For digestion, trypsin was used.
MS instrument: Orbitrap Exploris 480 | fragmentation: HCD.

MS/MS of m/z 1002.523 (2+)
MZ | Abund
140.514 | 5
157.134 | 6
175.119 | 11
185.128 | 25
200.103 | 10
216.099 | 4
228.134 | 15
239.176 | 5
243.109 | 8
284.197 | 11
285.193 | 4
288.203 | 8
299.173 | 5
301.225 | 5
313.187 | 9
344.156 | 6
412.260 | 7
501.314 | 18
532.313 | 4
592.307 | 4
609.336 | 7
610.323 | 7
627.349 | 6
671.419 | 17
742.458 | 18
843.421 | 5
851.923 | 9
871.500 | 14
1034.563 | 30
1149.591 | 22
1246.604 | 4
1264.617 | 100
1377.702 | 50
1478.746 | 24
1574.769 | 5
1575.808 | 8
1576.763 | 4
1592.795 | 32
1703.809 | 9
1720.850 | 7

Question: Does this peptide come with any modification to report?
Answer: Reportable modification: yes; deamidation on N8.

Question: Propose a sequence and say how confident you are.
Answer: LAVQNTLN[Deamidated]DYEAGINVLR (confidence 0.99)

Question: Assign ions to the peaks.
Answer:
mz,ion
157.13,a_2
175.12,y_1
185.13,b_2
216.10,internal-NT
228.13,internal-VQ
243.11,internal-QN
284.20,b_3
288.20,y_2
299.17,internal-AVQ
344.16,internal-QNT
412.26,b_4
501.31,y_4
609.34,b_6-H2O
610.32,b_6-NH3
627.35,b_6
671.42,y_6
742.46,y_7
851.92,y_15-H2O++
871.50,y_8
1034.56,y_9
1149.59,y_10
1246.60,y_11-H2O
1264.62,y_11
1377.70,y_12
1478.75,y_13
1574.77,y_14-H2O
1592.80,y_14
1720.85,y_15

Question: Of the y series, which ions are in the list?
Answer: y1, y2, y4, y6, y7, y8, y9, y10, y11, y12, y13, y14 and y15.

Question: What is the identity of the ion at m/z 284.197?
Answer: It is b_3 at m/z 284.197: the first 3 residues (LAV), charge 1+.

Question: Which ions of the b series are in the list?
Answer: b2, b3, b4 and b6.

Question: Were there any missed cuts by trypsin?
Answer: No site was missed.